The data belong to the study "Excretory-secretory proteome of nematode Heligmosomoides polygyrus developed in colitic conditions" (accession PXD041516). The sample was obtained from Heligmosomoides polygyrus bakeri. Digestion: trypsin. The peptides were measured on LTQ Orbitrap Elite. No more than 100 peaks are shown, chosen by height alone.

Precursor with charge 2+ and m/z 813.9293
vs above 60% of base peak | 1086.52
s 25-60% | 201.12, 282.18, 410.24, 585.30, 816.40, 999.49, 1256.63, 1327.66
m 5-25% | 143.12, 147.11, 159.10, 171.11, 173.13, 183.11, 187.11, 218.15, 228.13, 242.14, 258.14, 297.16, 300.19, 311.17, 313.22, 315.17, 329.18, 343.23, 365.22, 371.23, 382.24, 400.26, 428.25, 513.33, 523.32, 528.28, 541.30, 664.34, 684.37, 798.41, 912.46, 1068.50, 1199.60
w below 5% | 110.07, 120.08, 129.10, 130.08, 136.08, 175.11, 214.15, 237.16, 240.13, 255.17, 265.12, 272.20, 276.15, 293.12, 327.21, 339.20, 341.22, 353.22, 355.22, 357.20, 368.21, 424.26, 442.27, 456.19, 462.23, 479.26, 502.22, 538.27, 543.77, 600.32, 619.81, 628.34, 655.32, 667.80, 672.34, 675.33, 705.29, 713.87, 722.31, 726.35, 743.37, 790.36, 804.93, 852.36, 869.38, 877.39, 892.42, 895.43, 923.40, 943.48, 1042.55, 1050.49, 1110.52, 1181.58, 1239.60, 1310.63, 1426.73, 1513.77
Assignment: ISVAGISSNNVGYFAK
ID confidence: 0.99
Modified residues: none
Molecular formula: C73H115N19O23
Share of listed intensity explained: 75%
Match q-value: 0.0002
Precursor neutral mass: 1625.844 Da
Assignments:
120.08 imm. F
136.08 imm. Y
147.11 y1
173.13 a2
183.11 b2-H2O
187.11 internal SV
201.12 b2
218.15 y2
228.13 internal VAG
240.13 internal SVA-H2O
258.14 internal SVA
272.20 a3
282.18 b3-H2O
300.19 b3
315.17 internal SVAG
329.18 internal AGIS
341.22 internal VAGI
353.22 b4-H2O
365.22 y3
371.23 b4
400.26 a5
410.24 b5-H2O
428.25 b5
523.32 b6-H2O
528.28 y4
543.77 y10²⁺
585.30 y5
619.81 y12-H2O²⁺
664.34 y13²⁺
684.37 y6
713.87 y14²⁺
798.41 y7
804.93 precursor-H2O²⁺
895.43 y8-NH3
912.46 y8
943.48 b10
999.49 y9
1042.55 b11
1068.50 y10-H2O
1086.52 y10
1199.60 y11
1239.60 y12-NH3
1256.63 y12
1310.63 y13-NH3
1327.66 y13
1426.73 y14
1513.77 y15